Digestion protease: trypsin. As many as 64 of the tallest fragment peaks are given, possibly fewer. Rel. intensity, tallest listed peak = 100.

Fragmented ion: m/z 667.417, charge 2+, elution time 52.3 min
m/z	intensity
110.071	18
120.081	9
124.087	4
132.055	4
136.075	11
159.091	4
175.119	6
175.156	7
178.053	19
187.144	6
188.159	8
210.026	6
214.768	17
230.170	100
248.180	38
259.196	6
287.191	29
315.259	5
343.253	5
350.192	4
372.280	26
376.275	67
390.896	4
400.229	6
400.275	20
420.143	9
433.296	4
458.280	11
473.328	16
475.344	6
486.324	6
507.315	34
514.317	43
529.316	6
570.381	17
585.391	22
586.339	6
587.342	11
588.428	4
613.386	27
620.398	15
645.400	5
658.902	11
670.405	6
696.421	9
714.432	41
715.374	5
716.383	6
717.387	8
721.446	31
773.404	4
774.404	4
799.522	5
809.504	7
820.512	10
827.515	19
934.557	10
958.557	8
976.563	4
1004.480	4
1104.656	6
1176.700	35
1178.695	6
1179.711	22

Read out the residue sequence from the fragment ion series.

Converting the precursor at m/z 667.417 (2+) to neutral mass gives 1332.819 Da.

y series, read from the C-terminus, starting from water plus a proton (19.018):
y1 376.275: +357.257 = K(+229.16)
y2 507.315: +131.040 = M
y3 620.398: +113.083 = L/I
y4 721.446: +101.048 = T
y5 820.512: +99.066 = V
y6 934.557: +114.045 = N
From the last y ion to the whole peptide (MH+): 399.27 = a gap that fits A + V, or G + L/I, after taking off the terminal +229.16 (order open)

b series | from N-terminus | start H+ (1.007):
b1 287.191: +286.184 = G with the terminal +229.16
b2 400.275: +113.084 = L/I
b3 514.317: +114.042 = N
b4 613.386: +99.069 = V
b5 714.432: +101.046 = T
b6 827.515: +113.083 = L/I
b7 958.557: +131.042 = M
MH+ minus water minus the last b ion: 357.26 = K(+229.16)

With a calculated mass of 1332.820 Da, (+229.16)-GLNVTIMK(+229.16) is the matched peptide. Caveat: nothing in these steps tells L from I.

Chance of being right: 0.99
Annotation: 376.275 [y_1], 507.315 [y_2], 620.398 [y_3], 721.446 [y_4], 820.512 [y_5], 934.557 [y_6], 287.191 [b_1], 400.275 [b_2], 514.317 [b_3], 613.386 [b_4], 714.432 [b_5], 827.515 [b_6], 958.557 [b_7], 696.421 [b_5-H2O], 809.504 [b_6-H2O], 259.196 [a_1], 372.280 [a_2], 486.324 [a_3], 585.391 [a_4], 799.522 [a_6], 658.902 [precursor-NH3(2+)], 230.170 [cleaved tag]